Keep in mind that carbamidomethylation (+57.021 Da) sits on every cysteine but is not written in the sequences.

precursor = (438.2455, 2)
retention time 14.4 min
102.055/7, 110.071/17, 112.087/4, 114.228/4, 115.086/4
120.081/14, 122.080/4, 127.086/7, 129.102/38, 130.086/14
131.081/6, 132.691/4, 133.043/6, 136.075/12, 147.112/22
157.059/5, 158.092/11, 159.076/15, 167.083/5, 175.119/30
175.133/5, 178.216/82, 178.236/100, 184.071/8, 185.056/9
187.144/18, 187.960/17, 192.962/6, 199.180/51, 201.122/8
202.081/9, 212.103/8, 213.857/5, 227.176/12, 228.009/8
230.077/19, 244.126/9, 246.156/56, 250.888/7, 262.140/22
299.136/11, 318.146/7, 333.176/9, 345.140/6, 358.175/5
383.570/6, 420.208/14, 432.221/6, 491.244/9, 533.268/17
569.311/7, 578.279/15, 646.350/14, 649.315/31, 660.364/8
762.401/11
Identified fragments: 147.11 is y1; 262.14 is y2; 333.18 is y3; 420.21 is y4; 491.24 is y5; 578.28 is y6; 649.32 is y7; 762.40 is y8; 227.18 is b2; 129.10 is y1-H2O; 130.09 is y1-NH3; 244.13 is y2-H2O; 199.18 is a2; 345.14 is int(ASAD)
What it could be: {"ILASASADK": "70%", "LLASASADK": "30%"}
Observed mass: 874.476 Da

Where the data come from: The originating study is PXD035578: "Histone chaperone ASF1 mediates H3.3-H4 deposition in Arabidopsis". The biological material was derived from Arabidopsis thaliana. The sample: strain: Col-0; method: IP-MS, 140 min gradient, Orbitrap. The protease used was trypsin. Precursor fragmentation: HCD.